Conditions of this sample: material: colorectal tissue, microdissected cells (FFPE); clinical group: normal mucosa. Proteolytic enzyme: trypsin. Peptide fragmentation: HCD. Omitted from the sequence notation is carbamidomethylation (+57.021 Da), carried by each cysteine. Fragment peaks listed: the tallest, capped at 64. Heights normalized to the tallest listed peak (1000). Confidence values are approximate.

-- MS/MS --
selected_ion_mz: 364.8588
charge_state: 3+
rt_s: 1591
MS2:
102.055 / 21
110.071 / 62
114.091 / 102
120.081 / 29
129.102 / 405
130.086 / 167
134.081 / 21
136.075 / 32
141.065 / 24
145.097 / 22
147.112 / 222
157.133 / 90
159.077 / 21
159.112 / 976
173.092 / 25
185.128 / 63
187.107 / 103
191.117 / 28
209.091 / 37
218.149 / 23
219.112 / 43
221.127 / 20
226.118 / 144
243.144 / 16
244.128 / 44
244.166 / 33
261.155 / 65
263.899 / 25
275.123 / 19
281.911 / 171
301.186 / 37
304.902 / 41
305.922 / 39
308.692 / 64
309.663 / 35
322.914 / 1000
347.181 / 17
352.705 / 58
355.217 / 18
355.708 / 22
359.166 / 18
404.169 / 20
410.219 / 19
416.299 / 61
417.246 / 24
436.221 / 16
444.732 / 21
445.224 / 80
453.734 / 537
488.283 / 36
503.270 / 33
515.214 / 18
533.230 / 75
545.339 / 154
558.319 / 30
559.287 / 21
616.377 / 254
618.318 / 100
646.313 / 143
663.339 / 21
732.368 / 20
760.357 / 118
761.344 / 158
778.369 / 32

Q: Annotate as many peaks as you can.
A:
147.112,y1
261.155,y2
352.705,y6++
410.219,y7++
453.734,y8++
503.270,y9++
187.107,b2
129.102,y1-H2O
130.086,y1-NH3
243.144,y2-H2O
244.128,y2-NH3
444.732,y8-H2O++
445.224,y8-NH3++
159.112,a2
359.166,internal SDR

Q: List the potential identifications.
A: SVSDRSSLNK, firm